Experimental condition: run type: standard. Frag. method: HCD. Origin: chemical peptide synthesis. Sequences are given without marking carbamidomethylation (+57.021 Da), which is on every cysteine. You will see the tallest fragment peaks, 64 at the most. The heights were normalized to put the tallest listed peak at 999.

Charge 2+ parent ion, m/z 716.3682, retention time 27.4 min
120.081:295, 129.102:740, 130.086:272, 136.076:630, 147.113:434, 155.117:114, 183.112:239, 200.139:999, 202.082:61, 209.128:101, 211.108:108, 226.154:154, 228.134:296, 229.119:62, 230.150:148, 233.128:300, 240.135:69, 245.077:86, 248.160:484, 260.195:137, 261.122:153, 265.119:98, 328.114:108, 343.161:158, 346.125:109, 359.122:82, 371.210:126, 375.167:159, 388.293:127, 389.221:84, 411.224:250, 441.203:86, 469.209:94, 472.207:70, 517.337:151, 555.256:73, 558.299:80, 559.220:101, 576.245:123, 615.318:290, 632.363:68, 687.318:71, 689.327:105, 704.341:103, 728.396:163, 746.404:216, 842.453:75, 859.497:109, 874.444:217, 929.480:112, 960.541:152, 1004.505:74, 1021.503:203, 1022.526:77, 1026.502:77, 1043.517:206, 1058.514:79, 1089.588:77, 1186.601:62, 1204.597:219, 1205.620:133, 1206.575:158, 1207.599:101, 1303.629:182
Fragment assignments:
129.102 → y1-H2O
136.076 → Y immonium
248.160 → y2
147.113 → y1
233.128 → int PY-CO
120.081 → F immonium
615.318 → y5
130.086 → y1-NH3
411.224 → y3
874.444 → b8
1043.517 → y9
1021.503 → b9
1303.629 → y11
728.396 → y6
375.167 → int PYN
1206.575 → y10
226.154 → b2
261.122 → int PY
230.150 → y2-H2O
371.210 → b3-H2O
576.245 → int PYNSN
929.480 → y8
689.327 → int PYNSNI
704.341 → b6
209.128 → b2-NH3
265.119 → int YT
469.209 → int GFYT
389.221 → b3
558.299 → y4
1026.502 → y9-NH3
842.453 → y7
687.318 → b6-NH3
202.082 → int NS
Top candidate: KPYNSNIGFYTK
Conf.: firm
Mods: none; Elemental formula: C67H98N16O19; Calculated monoisotopic mass: 1430.7194 Da; Error: +1.7 ppm; Explained intensity: 60%; Precursor neutral mass: 1430.722 Da
Likely also present: NLDETINDEKLK (2+, m/z 716.37): b2 228.134, y2 260.195, b3 343.161, y3 388.293, b4 472.207, y4 517.337, y5 632.363, y6 746.404, y8 960.541